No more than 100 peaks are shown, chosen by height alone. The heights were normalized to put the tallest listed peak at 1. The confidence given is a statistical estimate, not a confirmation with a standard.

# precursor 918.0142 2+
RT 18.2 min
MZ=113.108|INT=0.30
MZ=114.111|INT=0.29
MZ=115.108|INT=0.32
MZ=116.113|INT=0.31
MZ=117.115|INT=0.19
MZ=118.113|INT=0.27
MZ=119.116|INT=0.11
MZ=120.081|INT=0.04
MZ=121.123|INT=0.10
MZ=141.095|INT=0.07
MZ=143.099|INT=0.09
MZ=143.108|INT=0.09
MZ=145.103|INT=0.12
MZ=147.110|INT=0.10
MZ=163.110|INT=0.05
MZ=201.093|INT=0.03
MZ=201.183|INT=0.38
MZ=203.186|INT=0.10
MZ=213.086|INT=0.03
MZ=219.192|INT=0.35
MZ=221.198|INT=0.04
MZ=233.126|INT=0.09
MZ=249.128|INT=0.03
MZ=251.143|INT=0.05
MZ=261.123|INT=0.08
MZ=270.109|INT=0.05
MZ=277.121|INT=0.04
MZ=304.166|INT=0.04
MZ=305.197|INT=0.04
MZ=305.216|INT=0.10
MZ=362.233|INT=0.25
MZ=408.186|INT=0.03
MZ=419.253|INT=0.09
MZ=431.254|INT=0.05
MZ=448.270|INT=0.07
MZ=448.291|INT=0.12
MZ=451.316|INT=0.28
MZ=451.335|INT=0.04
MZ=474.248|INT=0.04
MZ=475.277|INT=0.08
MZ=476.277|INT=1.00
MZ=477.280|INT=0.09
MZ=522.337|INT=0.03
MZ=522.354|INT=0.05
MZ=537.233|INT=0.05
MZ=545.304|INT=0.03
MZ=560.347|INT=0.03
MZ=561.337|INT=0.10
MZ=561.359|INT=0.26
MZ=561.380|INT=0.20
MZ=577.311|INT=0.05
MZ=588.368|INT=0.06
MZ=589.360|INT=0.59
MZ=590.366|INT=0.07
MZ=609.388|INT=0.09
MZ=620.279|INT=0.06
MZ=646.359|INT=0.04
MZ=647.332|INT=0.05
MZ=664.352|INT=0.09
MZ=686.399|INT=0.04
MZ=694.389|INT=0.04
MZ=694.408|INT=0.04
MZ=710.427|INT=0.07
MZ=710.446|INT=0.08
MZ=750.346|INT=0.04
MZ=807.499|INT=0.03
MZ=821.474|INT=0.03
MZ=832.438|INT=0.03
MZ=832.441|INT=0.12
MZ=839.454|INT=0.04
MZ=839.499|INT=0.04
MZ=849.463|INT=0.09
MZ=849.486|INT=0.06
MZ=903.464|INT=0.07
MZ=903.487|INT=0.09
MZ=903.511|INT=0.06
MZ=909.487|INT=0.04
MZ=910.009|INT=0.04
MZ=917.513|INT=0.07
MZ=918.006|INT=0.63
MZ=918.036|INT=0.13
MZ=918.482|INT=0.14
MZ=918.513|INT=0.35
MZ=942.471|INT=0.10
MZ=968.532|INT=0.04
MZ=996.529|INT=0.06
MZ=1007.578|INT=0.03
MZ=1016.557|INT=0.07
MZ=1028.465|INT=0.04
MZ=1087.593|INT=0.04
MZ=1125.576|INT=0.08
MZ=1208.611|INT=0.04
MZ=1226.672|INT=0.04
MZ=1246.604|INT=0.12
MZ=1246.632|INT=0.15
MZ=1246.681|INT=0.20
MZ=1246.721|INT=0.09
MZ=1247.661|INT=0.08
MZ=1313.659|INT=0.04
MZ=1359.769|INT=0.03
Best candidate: [iTRAQ8plex]-GNIPYFETSAK[iTRAQ8plex]
Est. probability: 50%
Lower-ranked matches: [iTRAQ8plex]-GNLPYFETSAK[iTRAQ8plex] (50%)
I/L variants: identical fragment masses.
Peak identities (best match): reporter ion 113.108, reporter ion 114.111, reporter ion 115.108, reporter ion 116.113, reporter ion 117.115, reporter ion 118.113, reporter ion 119.116, reporter ion 121.123, int. PY-CO 233.126, int. PY 261.123, b1 362.233, a2 448.291, y1 451.316, b2 476.277, b2 13C 477.280, y2 522.354, int. PYFE 537.233, a3 561.359, b3 589.360, b3 13C 590.366, y3 609.388, b4 686.399, y4 710.427, y5-H2O 821.474, b5-NH3 832.441, b5 849.486, prec-NH3^2 909.487, prec^2 918.006, prec^2 13C 918.513, y6-H2O 968.532, b6 996.529, b7 1125.576, b8-H2O 1208.611, y8 1246.681, b9 1313.659, y9 1359.769

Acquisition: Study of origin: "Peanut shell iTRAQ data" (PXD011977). Sample organism: Arachis hypogaea. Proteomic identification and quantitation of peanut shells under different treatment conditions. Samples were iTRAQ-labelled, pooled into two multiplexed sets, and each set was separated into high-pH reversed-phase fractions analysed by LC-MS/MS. Protease for the digest: trypsin. Acquisition was done on TripleTOF 5600.